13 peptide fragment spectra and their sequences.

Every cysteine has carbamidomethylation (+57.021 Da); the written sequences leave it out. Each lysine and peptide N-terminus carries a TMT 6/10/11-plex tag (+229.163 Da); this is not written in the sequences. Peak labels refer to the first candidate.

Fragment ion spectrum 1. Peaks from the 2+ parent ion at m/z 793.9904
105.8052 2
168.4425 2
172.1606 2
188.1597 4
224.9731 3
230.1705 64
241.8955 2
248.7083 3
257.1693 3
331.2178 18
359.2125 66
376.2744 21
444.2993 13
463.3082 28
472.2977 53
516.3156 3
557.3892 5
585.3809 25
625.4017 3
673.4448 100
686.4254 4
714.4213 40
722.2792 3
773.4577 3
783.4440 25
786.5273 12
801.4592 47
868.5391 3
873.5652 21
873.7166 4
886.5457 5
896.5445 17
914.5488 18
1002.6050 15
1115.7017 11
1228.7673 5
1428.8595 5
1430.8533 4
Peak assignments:
376.27 y1 +K
463.31 y2 +S
673.44 y4 +PL
786.53 y5 +L
873.57 y6 +S
1002.61 y7 +E
1115.70 y8 +L
1228.77 y9 +L
359.21 b1 +E
472.30 b2 +L
585.38 b3 +L
714.42 b4 +E
801.46 b5 +S
914.55 b6 +L
783.44 b5-H2O
896.54 b6-H2O
331.22 a1
444.30 a2
557.39 a3
686.43 a4
773.46 a5
886.55 a6
230.17 intact tag
Candidate: ELLESLPLSK
Reliability: 99%

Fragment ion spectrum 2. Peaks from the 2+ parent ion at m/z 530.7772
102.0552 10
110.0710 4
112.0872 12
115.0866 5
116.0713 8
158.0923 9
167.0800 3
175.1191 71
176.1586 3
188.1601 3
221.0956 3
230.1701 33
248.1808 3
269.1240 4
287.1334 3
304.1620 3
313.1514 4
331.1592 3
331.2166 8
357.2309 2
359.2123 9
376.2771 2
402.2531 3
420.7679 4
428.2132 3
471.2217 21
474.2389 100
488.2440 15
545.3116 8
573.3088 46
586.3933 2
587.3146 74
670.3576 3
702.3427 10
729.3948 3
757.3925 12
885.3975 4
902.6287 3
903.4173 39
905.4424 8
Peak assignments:
175.12 y1 +R
304.16 y2 +E
488.24 y4 +PS
587.31 y5 +V
702.34 y6 +D
359.21 b1 +E
474.24 b2 +D
573.31 b3 +V
670.36 b4 +P
757.39 b5 +S
158.09 y1-NH3
287.13 y2-NH3
471.22 y4-NH3
331.22 a1
545.31 a3
729.39 a5
102.06 imm E
112.09 imm R-NH3
230.17 intact tag
Candidate: EDVPSER
Reliability: 99%

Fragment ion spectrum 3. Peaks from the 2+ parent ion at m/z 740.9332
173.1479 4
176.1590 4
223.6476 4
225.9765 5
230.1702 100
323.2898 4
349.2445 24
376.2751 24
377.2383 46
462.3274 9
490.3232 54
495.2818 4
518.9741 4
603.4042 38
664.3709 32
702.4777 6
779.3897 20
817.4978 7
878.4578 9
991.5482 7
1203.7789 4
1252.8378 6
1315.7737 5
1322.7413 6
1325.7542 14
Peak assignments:
376.28 y1 +K
664.37 y3 +CQ
779.39 y4 +D
878.46 y5 +V
991.55 y6 +L
377.24 b1 +F
490.32 b2 +L
603.40 b3 +L
702.48 b4 +V
817.50 b5 +D
349.24 a1
462.33 a2
230.17 intact tag
Candidate: FLLVDCQK
Reliability: 99%

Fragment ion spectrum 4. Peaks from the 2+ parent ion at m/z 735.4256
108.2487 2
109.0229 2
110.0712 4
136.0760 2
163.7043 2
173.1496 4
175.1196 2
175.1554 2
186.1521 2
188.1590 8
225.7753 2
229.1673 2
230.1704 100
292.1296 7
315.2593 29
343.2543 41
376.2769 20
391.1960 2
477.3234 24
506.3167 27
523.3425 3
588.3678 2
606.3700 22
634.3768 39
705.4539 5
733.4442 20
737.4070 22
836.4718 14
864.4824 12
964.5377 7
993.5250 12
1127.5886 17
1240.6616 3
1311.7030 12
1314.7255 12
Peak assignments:
376.28 y1 +K
477.32 y2 +T
606.37 y3 +E
737.41 y4 +M
836.47 y5 +V
964.54 y6 +Q
1127.59 y7 +Y
343.25 b1 +L
506.32 b2 +Y
634.38 b3 +Q
733.44 b4 +V
864.48 b5 +M
993.53 b6 +E
315.26 a1
705.45 a4
292.13 int(YQ)
391.20 int(YQV)
136.08 imm Y
230.17 intact tag
Candidate: LYQVMETK
Reliability: 99%

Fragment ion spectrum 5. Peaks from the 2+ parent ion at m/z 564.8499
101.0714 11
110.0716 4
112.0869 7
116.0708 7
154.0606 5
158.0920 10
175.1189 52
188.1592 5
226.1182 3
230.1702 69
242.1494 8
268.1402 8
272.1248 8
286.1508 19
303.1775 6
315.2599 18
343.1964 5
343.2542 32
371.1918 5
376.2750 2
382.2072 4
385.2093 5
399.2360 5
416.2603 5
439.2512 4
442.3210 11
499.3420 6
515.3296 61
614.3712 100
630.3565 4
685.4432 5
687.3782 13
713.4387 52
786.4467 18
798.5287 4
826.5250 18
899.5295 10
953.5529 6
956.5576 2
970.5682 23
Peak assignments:
175.12 y1 +R
303.18 y2 +Q
416.26 y3 +I
515.33 y4 +V
630.36 y5 +D
687.38 y6 +G
786.45 y7 +V
343.25 b1 +L
442.32 b2 +V
499.34 b3 +G
614.37 b4 +D
713.44 b5 +V
826.53 b6 +I
158.09 y1-NH3
286.15 y2-NH3
399.24 y3-NH3
385.21 y7-NH3++
315.26 a1
685.44 a5
798.53 a6
242.15 int(IQ)
272.12 int(VGD)
371.19 int(VGDV)
101.07 imm Q
112.09 imm R-NH3
230.17 intact tag
Candidate: LVGDVIQR
Reliability: 99%

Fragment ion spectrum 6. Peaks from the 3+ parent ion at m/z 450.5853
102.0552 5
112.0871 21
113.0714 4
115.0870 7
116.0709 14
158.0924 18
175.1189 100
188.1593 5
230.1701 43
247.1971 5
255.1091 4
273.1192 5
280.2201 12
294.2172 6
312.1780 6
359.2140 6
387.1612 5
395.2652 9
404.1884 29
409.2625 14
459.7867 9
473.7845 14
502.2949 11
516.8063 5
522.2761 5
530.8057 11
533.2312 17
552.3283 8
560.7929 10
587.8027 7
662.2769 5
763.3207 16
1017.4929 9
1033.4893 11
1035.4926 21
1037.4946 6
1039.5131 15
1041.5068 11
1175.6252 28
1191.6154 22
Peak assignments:
175.12 y1 +R
404.19 y4 +GGD
533.23 y5 +E
662.28 y6 +E
763.32 y7 +T
294.22 b1++ +K
409.26 b3++ +TE
473.78 b4++ +E
502.29 b5++ +G
530.81 b6++ +G
1175.63 b7 +D
158.09 y1-NH3
273.12 y2-NH3
387.16 y4-NH3
102.06 imm E
112.09 imm R-NH3
230.17 intact tag
Candidate: KTEEGGDR
Reliability: 99%

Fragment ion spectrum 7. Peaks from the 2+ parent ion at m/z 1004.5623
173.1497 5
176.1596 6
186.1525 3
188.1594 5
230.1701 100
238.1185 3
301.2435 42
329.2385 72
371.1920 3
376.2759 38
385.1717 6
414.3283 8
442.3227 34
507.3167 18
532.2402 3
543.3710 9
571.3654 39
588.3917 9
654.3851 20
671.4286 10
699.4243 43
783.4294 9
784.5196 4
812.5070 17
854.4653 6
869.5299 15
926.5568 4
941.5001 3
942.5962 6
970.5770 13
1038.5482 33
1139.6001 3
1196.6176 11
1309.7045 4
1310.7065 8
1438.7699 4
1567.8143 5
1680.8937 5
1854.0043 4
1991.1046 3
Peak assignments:
376.28 y1 +K
507.32 y2 +M
654.39 y3 +F
783.43 y4 +E
854.47 y5 +A
941.50 y6 +S
1038.55 y7 +P
1139.60 y8 +T
1196.62 y9 +G
1309.70 y10 +L
329.24 b1 +V
442.32 b2 +I
571.37 b3 +E
699.42 b4 +Q
812.51 b5 +L
869.53 b6 +G
970.58 b7 +T
301.24 a1
414.33 a2
543.37 a3
671.43 a4
371.19 int(IEQ)
385.17 int(PSAE)
532.24 int(PSAEF)
230.17 intact tag
Candidate: VIEQLGTPSAEFMK
Reliability: 99%

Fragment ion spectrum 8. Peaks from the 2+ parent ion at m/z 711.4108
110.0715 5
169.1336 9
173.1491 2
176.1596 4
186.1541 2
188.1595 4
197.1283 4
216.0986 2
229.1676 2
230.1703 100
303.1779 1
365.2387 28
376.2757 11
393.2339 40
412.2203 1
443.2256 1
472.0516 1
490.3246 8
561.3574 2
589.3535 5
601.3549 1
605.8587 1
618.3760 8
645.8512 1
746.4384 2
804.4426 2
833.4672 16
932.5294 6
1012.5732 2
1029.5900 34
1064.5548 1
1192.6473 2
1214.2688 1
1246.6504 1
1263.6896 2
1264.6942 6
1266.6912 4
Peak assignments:
376.28 y1 +K
490.32 y2 +N
618.38 y3 +Q
746.44 y4 +Q
833.47 y5 +S
932.53 y6 +V
1029.59 y7 +P
393.23 b1 +Y
589.35 b3 +PV
804.44 b5 +SQ
601.35 y3-NH3
1012.57 y7-NH3
365.24 a1
561.36 a3
169.13 int(PV-CO)
197.13 int(PV)
216.10 int(SQ)
412.22 int(PVSQ)
443.23 int(VSQQ)
230.17 intact tag
Candidate: YPVSQQNK
Reliability: 99%

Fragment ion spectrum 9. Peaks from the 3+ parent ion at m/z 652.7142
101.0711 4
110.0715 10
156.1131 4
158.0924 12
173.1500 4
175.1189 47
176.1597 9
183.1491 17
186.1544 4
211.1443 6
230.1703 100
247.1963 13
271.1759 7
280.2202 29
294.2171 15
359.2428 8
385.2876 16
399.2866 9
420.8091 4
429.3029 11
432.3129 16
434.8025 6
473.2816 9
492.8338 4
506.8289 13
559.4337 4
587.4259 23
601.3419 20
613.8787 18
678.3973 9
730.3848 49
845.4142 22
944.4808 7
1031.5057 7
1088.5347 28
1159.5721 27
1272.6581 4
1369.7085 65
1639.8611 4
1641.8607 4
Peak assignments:
175.12 y1 +R
359.24 y3 +AL
473.28 y4 +N
601.34 y5 +Q
730.38 y6 +E
845.41 y7 +D
944.48 y8 +V
1031.51 y9 +S
1088.53 y10 +G
1159.57 y11 +A
1272.66 y12 +L
1369.71 y13 +P
587.43 b1 +K
294.22 b1++
399.29 b3++ +PL
434.80 b4++ +A
506.83 b6++ +GS
613.88 b8++ +VD
678.40 b9++ +E
158.09 y1-NH3
271.18 y2-NH3
559.43 a1
183.15 int(PL-CO)
211.14 int(PL)
101.07 imm Q
230.17 intact tag
Candidate: KPLAGSVDEQNALR
Reliability: 99%

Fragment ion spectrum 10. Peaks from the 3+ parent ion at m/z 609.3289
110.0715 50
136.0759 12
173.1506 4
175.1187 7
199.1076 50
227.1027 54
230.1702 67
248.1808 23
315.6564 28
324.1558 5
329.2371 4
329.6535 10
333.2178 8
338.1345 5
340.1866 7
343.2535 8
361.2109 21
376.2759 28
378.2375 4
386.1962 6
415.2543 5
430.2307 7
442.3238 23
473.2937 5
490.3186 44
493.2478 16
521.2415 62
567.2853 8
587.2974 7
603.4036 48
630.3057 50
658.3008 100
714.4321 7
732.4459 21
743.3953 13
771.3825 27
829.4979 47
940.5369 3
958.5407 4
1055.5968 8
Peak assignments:
376.28 y1 +K
490.32 y2 +N
603.40 y3 +L
732.45 y4 +E
829.50 y5 +P
415.25 y5++
958.54 y6 +E
1055.60 y7 +P
361.21 b1 +M
521.24 b2 +C
658.30 b3 +H
329.65 b3++
771.38 b4 +L
386.20 b4++
473.29 y2-NH3
714.43 y4-H2O
940.54 y6-H2O
333.22 a1
493.25 a2
630.31 a3
199.11 int(PE-CO)
227.10 int(PE)
324.16 int(PEP)
340.19 int(LPE)
110.07 imm H
230.17 intact tag
Candidate: MCHLPEPELNK
Reliability: 99%

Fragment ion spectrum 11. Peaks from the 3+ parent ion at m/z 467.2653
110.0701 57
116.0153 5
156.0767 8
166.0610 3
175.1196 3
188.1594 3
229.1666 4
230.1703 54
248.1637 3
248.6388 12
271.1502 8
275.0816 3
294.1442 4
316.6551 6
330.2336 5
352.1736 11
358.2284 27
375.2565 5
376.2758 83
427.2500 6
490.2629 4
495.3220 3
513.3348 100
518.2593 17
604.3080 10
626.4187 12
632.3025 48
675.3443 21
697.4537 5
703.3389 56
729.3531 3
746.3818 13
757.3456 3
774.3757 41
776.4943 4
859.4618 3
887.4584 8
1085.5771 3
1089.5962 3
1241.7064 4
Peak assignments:
376.28 y1 +K
513.33 y2 +H
626.42 y3 +I
697.45 y4 +A
358.23 b1 +Q
518.26 b2 +C
632.30 b3 +N
703.34 b4 +A
774.38 b5 +A
887.46 b6 +I
495.32 y2-H2O
757.35 b5-NH3
330.23 a1
490.26 a2
604.31 a3
675.34 a4
746.38 a5
859.46 a6
275.08 int(CN)
110.07 imm H
230.17 intact tag
Candidate: QCNAAIHK
Reliability: 99%

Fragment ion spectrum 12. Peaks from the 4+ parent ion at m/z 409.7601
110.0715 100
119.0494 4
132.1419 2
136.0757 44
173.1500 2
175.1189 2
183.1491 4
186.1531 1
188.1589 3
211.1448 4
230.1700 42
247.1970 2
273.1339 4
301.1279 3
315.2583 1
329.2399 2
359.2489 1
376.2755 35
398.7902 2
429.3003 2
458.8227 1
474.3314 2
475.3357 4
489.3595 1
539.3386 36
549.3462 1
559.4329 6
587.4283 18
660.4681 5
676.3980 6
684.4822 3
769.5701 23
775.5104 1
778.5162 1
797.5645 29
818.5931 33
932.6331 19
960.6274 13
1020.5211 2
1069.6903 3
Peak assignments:
376.28 y1 +K
539.34 y2 +Y
676.40 y3 +H
587.43 b1 +K
684.48 b2 +P
797.56 b3 +L
960.63 b4 +Y
549.35 b5++ +H
359.25 y1-NH3
559.43 a1
769.57 a3
932.63 a4
183.15 int(PL-CO)
211.14 int(PL)
273.13 int(YH-CO)
301.13 int(YH)
110.07 imm H
136.08 imm Y
230.17 intact tag
Candidate: KPLYHYK
Reliability: 99%

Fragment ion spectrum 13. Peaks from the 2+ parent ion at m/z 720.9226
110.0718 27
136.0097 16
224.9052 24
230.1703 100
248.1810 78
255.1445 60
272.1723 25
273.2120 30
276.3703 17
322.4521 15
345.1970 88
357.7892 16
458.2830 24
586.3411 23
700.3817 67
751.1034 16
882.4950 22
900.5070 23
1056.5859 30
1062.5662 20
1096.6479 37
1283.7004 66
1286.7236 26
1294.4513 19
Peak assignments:
272.17 y2 +PR
1096.65 y10
345.20 b1 +D
458.28 b2 +I
586.34 b3 +Q
700.38 b4 +N
900.51 b6 +LS
1056.59 b8 +VG
255.14 y2-NH3
882.50 b6-H2O
230.17 intact tag
Candidate: DIQNLSVGLPR
Reliability: 99%

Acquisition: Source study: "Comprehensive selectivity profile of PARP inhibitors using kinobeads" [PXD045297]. Biological source: Homo sapiens. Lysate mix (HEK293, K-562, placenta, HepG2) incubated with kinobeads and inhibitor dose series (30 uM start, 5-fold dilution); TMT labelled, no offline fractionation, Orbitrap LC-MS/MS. Proteins were digested with trypsin.